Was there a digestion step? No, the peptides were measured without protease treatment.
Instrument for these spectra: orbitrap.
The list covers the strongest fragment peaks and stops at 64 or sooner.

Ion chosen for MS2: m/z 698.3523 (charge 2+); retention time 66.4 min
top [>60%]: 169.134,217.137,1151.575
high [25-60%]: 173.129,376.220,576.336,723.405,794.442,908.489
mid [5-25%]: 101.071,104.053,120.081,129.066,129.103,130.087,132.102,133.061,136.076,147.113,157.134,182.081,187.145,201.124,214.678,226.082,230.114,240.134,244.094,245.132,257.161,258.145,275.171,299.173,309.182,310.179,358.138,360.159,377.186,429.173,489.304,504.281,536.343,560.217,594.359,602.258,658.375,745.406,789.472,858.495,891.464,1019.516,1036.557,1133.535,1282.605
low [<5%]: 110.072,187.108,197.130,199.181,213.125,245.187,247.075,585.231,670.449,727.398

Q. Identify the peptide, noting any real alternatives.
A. LMDQNAFSLTQK
How sure: 0.99
Runners-up: n/a

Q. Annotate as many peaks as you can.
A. a2 at 217.137, y10 at 1151.575, y6 at 723.405, y8 at 908.489, y5 at 576.336, y7 at 794.442, y3 at 376.220, internal SL-CO at 173.129, b2 at 245.132, y1-H2O at 129.103, imm(F) at 120.081, internal DQ at 244.094, b3 at 360.159, y4 at 489.304, y1 at 147.113, internal SL at 201.124, y9-NH3 at 1019.516, y2-NH3 at 258.145, y11 at 1282.605, internal DQNA at 429.173, internal DQN at 358.138, y2 at 275.171, imm(M) at 104.053, internal TQ at 230.114, y1-NH3 at 130.087, y8-NH3 at 891.464, y2-H2O at 257.161, b5 at 602.258, imm(Q) at 101.071, b5-NH3 at 585.231, internal MD at 247.075

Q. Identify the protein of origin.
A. General transcription factor IIH subunit 5 (GTF2H5, Q6ZYL4), residues 60 to 71.